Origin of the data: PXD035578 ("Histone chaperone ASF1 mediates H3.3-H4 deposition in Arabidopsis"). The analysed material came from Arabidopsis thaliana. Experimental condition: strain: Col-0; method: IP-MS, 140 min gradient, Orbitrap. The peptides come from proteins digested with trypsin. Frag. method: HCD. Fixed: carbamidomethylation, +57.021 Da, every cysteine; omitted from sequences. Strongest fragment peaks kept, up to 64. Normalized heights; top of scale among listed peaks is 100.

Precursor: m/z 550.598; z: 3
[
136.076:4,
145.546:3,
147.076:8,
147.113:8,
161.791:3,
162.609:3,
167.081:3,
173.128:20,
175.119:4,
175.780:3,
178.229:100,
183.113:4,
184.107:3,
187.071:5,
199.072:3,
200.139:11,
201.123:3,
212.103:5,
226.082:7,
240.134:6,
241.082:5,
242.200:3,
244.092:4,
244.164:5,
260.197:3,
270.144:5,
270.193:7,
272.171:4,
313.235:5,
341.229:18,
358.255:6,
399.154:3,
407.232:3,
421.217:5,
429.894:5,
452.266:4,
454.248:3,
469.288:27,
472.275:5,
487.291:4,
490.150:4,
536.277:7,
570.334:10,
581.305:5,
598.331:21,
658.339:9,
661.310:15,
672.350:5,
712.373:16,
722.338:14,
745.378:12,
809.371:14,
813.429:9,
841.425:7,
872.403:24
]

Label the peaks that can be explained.
147.113	y1 +K
260.197	y2 +L
407.232	y3 +M(+15.99)
536.277	y4 +E
722.338	y6 +GE
809.371	y7 +S
270.193	b2 +RI
341.229	b3 +A
469.288	b4 +Q
598.331	b5 +E
712.373	b6 +N
472.275	y4-64
658.339	y6-64
452.266	b4-17
581.305	b5-17
242.200	a2
313.235	a3
570.334	a5

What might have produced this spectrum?
RIAQENESGEEM(+15.99)LK, probability 99%

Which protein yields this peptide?
GLABROUS1 enhancer-binding protein-like 1 (GPL1, Q8VYD2), residues 191 to 204 (not unique: other genes encoding it, 1).

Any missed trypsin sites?
After R1; 1 in total.